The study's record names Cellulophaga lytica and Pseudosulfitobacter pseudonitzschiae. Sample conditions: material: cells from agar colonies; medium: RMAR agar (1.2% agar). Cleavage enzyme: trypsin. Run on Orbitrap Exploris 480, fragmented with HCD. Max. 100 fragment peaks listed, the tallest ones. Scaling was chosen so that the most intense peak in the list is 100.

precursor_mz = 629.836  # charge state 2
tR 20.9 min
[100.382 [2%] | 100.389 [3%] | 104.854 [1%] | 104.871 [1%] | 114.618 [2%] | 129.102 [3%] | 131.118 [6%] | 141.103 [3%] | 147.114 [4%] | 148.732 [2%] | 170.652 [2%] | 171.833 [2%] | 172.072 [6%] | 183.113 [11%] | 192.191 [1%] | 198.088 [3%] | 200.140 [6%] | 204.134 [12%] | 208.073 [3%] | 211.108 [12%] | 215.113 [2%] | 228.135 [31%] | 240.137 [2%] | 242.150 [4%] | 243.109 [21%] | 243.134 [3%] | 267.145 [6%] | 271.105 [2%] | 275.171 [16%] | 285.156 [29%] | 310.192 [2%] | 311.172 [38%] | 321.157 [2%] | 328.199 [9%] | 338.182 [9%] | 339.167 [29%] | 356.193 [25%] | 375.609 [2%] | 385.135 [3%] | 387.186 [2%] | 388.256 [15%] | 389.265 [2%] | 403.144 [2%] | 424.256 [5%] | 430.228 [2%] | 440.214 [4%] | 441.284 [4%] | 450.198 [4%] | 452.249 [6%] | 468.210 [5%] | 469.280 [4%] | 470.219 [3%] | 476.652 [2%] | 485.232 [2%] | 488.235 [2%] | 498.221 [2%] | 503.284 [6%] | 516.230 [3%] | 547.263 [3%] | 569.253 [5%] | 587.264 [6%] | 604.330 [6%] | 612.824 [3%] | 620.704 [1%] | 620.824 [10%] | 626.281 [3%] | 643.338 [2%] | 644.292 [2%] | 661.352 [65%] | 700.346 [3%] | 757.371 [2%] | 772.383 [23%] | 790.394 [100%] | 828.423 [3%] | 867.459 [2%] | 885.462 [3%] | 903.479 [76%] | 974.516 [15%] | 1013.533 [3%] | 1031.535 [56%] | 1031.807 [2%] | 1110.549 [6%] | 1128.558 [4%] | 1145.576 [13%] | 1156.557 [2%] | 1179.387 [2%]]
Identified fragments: 147.114 y1 +K, 204.134 y2 +G, 275.171 y3 +A, 388.256 y4 +L, 503.284 y5 +D, 604.330 y6 +T, 661.352 y7 +G, 790.394 y8 +E, 903.479 y9 +I, 974.516 y10 +A, 1031.535 y11 +G, 1145.576 y12 +N, 228.135 b2 +LN, 285.156 b3 +G, 356.193 b4 +A, 469.280 b5 +I, 129.102 y1-H2O, 643.338 y7-H2O, 772.383 y8-H2O, 387.186 y8-NH3²⁺, 885.462 y9-H2O, 1013.533 y11-H2O, 1128.558 y12-NH3, 211.108 b2-NH3, 267.145 b3-H2O, 338.182 b4-H2O, 339.167 b4-NH3, 200.140 a2, 328.199 a4, 441.284 a5, 172.072 int NG, 242.150 int GAI, 243.109 int NGA, 243.134 int IE, 403.144 int EGTD
Peptide call: LNGAIEGTDLAGK
Posterior probability: 99%
PTMs: none
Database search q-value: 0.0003
Protein match: Superoxide dismutase (Celly_1246, F0RGP5)
Residues: 62-74
Protein's organism: Cellulophaga lytica
Neutral mass: 1257.657 Da
Order not fixed by the main ion series: none